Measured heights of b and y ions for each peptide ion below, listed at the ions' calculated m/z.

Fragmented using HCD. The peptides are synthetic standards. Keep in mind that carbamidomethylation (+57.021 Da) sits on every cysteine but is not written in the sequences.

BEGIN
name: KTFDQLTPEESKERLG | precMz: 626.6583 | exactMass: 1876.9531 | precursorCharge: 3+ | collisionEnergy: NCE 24
# mass/charge, Intensity, annotation
230.150, 100, b2
345.201, 229, y6 2+
367.198, 29, b6 2+
377.218, 14, b3
409.722, 129, y7 2+
417.721, 171, b7 2+
474.267, 157, y4
492.245, 186, b4
522.770, 1000, y9 2+
573.293, 229, y10 2+
595.290, 29, b10 2+
602.362, 71, y5
620.304, 157, b5
629.836, 86, y11 2+
689.394, 200, y6
693.865, 271, y12 2+
733.388, 214, b6
751.378, 100, y13 2+
767.375, 14, b13 2+
818.437, 143, y7
824.912, 314, y14 2+
834.436, 329, b7
845.426, 14, b14 2+
875.436, 500, y15 2+
947.479, 43, y8
1044.532, 414, y9
1060.531, 71, b9
1145.580, 57, y10
1189.573, 57, b10
END

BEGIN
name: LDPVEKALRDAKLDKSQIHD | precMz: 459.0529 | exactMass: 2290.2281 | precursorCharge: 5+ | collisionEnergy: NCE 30
# mass/charge, Intensity, annotation
134.045, 150, y1
229.118, 690, b2
271.104, 600, y2
300.143, 20, y5 2+
326.171, 90, b3
341.538, 10, b9 3+
364.190, 170, y6 2+
384.188, 110, y3
385.544, 400, y10 3+
421.704, 120, y7 2+
425.239, 20, b4
446.258, 160, b12 3+
478.246, 300, y8 2+
483.952, 30, b13 3+
511.803, 30, b9 2+
513.614, 40, y13 3+
537.293, 220, y14 3+
542.293, 40, y9 2+
569.317, 160, b10 2+
577.812, 150, y10 2+
579.992, 340, y15 3+
599.278, 400, y5
623.006, 1000, y16 3+
636.690, 30, b17 3+
656.029, 930, y17 3+
668.883, 130, b12 2+
682.377, 40, b6
688.380, 100, y18 3+
727.373, 180, y6
805.436, 60, y14 2+
842.400, 80, y7
869.484, 50, y15 2+
955.484, 40, y8
END

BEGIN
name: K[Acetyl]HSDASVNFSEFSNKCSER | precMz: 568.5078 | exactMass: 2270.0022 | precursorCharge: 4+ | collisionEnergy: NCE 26
# mass/charge, Intensity, annotation
175.119, 20, y1
308.172, 70, b2
334.654, 30, b6 2+
391.194, 20, y3
415.184, 20, y10 3+
440.701, 30, y7 2+
441.209, 60, b8 2+
510.231, 30, b4
514.235, 180, y8 2+
514.743, 120, b9 2+
551.224, 40, y4
578.756, 210, y9 2+
581.268, 140, b5
622.272, 770, y10 2+
622.781, 290, b11 2+
668.300, 480, b6
695.806, 570, y11 2+
696.315, 320, b12 2+
752.828, 1000, y12 2+
767.368, 160, b7
802.362, 30, y13 2+
880.394, 50, y7
881.411, 180, b8
1027.463, 20, y8
END

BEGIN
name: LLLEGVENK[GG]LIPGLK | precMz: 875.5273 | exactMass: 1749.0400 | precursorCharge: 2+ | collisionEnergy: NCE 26
# mass/charge, Intensity, annotation
147.113, 30, y1
227.175, 130, b2
260.197, 20, y2
317.218, 30, y3
340.259, 60, b3
414.271, 1000, y4
469.302, 50, b4
526.324, 20, b5
527.355, 110, y5
625.392, 50, b6
640.439, 50, y6
641.380, 20, y11 2+
705.901, 100, y12 2+
745.932, 20, b13 2+
754.435, 40, b7
762.443, 230, y13 2+
868.477, 60, b8
882.577, 30, y7
996.620, 70, y8
1110.615, 80, b9
1125.663, 150, y9
1223.699, 90, b10
1224.731, 70, y10
1281.753, 150, y11
1336.783, 390, b11
1410.795, 70, y12
1523.879, 30, y13
END

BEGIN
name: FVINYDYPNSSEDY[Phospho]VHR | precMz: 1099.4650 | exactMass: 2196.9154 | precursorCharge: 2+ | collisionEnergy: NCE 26
# mass/charge, Intensity, annotation
175.119, 70, y1
247.144, 140, b2
474.271, 50, b4
642.256, 120, y10 2+
654.276, 40, y4
723.788, 40, y11 2+
752.361, 150, b6
862.833, 50, y13 2+
898.345, 40, y6
915.425, 60, b7
919.854, 230, y14 2+
976.397, 320, y15 2+
985.378, 60, y7
1072.410, 70, y8
1186.453, 50, y9
1283.505, 1000, y10
1446.569, 290, y11
1561.595, 180, y12
END

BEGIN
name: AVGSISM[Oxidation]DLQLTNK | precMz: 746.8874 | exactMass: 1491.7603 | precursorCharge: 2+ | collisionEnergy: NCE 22
# mass/charge, Intensity, annotation
147.113, 90, y1
171.113, 130, b2
228.134, 70, b3
261.156, 230, y2
315.166, 160, b4
362.203, 410, y3
428.250, 210, b5
475.287, 380, y4
515.282, 20, b6
533.266, 90, y9 2+
589.808, 70, y10 2+
603.346, 190, y5
633.324, 110, y11 2+
661.835, 800, y12 2+
711.369, 70, y13 2+
777.345, 60, b8
831.457, 160, y7
890.429, 80, b9
978.492, 170, y8
1018.487, 160, b10
1065.525, 1000, y9
1131.571, 170, b11
1178.609, 210, y10
1232.619, 70, b12
1265.641, 50, y11
1322.662, 200, y12
1346.662, 40, b13
END

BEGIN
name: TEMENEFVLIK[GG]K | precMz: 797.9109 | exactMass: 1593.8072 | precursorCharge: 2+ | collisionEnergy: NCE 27
# mass/charge, Intensity, annotation
147.113, 50, y1
231.098, 600, b2
362.138, 140, b3
389.251, 1000, y2
491.181, 130, b4
502.335, 410, y3
605.224, 40, b5
615.419, 640, y4
682.866, 190, y10 2+
714.487, 470, y5
734.266, 150, b6
747.387, 30, y11 2+
861.556, 630, y6
881.335, 80, b7
980.403, 130, b8
990.598, 250, y7
1093.487, 70, b9
1104.641, 450, y8
1206.571, 70, b10
1233.684, 280, y9
1364.724, 250, y10
END

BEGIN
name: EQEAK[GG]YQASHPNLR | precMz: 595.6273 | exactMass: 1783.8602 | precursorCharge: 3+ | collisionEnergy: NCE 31
# mass/charge, Intensity, annotation
175.119, 70, y1
250.153, 40, y4 2+
258.108, 140, b2
288.203, 10, y2
318.682, 90, y5 2+
362.198, 70, y6 2+
387.151, 40, b3
397.717, 140, y7 2+
402.246, 30, y3
461.746, 120, y8 2+
499.299, 1000, y4
543.278, 620, y9 2+
636.358, 220, y5
664.347, 380, y10 2+
699.865, 420, y11 2+
723.390, 240, y6
764.387, 390, y12 2+
794.427, 290, y7
828.416, 10, y13 2+
922.485, 140, y8
1085.549, 140, y9
END